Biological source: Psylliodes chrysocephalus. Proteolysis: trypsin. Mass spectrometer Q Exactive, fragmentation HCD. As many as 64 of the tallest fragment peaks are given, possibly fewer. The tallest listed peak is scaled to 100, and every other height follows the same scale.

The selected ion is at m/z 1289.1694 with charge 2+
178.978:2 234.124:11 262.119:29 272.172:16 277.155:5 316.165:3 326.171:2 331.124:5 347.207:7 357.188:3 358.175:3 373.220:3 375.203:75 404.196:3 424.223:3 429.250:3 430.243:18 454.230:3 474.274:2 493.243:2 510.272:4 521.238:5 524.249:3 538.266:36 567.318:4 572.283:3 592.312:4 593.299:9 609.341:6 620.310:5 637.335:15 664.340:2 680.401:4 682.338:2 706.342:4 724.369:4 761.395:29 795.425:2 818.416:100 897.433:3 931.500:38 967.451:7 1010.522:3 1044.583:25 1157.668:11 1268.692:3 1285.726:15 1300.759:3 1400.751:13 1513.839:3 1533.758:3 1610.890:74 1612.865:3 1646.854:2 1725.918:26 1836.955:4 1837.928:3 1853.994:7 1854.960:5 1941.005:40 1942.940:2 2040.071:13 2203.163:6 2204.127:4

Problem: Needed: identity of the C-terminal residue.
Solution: It is arginine (R).

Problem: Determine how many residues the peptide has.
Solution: 23 residues long.

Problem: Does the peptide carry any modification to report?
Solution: The answer is no.

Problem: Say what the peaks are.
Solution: 272.172 (y2), 373.220 (y3), 430.243 (y4), 593.299 (y5), 664.340 (y6), 761.395 (y7), 818.416 (y8), 931.500 (y9), 1044.583 (y10), 1157.668 (y11), 1285.726 (y12), 1400.751 (y13), 1513.839 (y14), 1610.890 (y15), 1725.918 (y16), 1941.005 (y18), 2040.071 (y19), 262.119 (b2), 375.203 (b3), 538.266 (b4), 637.335 (b5), 724.369 (b6), 967.451 (b8), 1533.758 (b13), 1646.854 (b14), 1268.692 (y12-NH3), 1836.955 (y17-NH3), 357.188 (b3-H2O), 358.175 (b3-NH3), 521.238 (b4-NH3), 620.310 (b5-NH3), 234.124 (a2), 347.207 (a3), 510.272 (a4), 609.341 (a5), 277.155 (int. LY), 326.171 (int. DPI), 331.124 (int. SQD), 424.223 (int. FLY), 454.230 (int. QDPI), 567.318 (int. PIDQL), 680.401 (int. PIDQLL)

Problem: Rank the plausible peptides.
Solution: NFLYVSQDPIDQLLLGPAYGTPR, probability 99%

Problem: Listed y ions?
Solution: y2, y3, y4, y5, y6, y7, y8, y9, y10, y11, y12, y13, y14, y15, y16, y18 and y19.